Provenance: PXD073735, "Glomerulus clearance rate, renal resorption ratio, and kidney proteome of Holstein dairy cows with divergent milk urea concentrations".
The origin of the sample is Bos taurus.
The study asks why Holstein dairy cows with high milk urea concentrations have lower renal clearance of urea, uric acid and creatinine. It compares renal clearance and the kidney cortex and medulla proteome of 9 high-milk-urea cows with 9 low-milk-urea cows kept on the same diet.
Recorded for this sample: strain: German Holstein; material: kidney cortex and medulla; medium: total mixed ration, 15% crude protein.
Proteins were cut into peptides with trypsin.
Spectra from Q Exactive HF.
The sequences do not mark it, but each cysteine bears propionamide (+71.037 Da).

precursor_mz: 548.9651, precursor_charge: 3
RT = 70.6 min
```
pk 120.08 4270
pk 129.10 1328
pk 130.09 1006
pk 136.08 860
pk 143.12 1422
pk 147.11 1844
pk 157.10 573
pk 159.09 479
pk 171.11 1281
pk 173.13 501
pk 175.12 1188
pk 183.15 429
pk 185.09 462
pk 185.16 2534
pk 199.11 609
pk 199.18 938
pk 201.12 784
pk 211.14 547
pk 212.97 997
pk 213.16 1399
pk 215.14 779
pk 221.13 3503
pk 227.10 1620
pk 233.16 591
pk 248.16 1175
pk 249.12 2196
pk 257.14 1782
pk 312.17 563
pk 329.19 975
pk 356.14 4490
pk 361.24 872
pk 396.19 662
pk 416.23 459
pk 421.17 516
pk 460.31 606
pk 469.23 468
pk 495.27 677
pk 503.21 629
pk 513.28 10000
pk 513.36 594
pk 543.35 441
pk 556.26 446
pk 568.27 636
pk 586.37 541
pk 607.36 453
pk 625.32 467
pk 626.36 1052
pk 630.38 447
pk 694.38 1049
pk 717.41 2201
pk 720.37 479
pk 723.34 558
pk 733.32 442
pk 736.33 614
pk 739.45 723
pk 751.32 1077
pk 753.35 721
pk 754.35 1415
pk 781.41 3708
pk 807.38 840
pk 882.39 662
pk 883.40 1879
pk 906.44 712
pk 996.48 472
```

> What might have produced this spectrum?
AVIFDM(+15.99)GGVLLPSPGR
Match confidence: secure, 99%

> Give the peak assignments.
175.12 → y1+
329.19 → y3+
416.23 → y4+
513.28 → y5+
257.14 → y5++
626.36 → y6+
739.45 → y7+
171.11 → b2+
807.38 → b8+
906.44 → b9+
312.17 → y3-NH3+
495.27 → y5-H2O+
143.12 → a2+
120.08 → imm F

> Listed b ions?
b2, b8 and b9.

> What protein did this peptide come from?
Acyl-CoA dehydrogenase family member 10 (LOC511425, A0AAA9TJ26), residues 110 to 125.